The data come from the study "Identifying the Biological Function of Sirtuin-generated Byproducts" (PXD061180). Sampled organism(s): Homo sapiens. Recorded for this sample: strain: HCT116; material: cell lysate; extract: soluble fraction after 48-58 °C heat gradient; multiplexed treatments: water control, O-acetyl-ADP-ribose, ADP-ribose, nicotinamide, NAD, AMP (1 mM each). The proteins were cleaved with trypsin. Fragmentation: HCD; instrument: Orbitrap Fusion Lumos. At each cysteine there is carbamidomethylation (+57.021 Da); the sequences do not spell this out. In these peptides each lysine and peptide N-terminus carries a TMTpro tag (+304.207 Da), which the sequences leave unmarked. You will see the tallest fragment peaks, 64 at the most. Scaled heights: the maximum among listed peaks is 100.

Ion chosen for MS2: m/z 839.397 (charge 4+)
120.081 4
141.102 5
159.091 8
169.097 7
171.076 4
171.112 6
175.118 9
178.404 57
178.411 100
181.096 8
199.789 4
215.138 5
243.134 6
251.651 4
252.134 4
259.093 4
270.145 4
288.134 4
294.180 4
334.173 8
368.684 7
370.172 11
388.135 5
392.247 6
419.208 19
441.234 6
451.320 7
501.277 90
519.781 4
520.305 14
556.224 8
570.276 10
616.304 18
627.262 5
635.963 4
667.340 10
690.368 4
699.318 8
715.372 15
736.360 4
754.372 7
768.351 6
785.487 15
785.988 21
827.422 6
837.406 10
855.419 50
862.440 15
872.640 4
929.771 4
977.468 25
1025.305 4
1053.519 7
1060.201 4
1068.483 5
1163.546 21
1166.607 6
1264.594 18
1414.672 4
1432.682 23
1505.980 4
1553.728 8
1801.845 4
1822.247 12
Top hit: SQM[Oxidation]STPTLEEEPASNPATWDFVDPTQR, 99%
Elemental formula: C138[13C]7H221N35[15N]2O52S
Theoretical neutral mass: 3353.5683 Da
Stretches of unproven order: P6-T7, P12-N15, P16-A17, P24-Q26
Interpreted peaks:
120.08	F immonium
141.10	int. PA-CO
159.09	W immonium
169.10	int. PA
175.12	y1
215.14	int. TL
243.13	int. LE
252.13	int. PAT-H2O
259.09	int. EE
270.15	int. PAT
288.13	int. TW
370.17	int. PASN
388.14	int. EEE
392.25	b1
441.23	int. PTLE
501.28	y4
520.31	b2
570.28	int. PTLEE
616.30	y5
667.34	b3
699.32	int. PTLEEE
715.37	y6
736.36	b4-H2O
754.37	b4
827.42	a5
837.41	b5-H2O
855.42	b5
862.44	y7
977.47	y8
1053.52	b7
1163.55	y9
1166.61	b8
1264.59	y10
1414.67	y12-H2O
1432.68	y12
1553.73	b11
1801.85	y16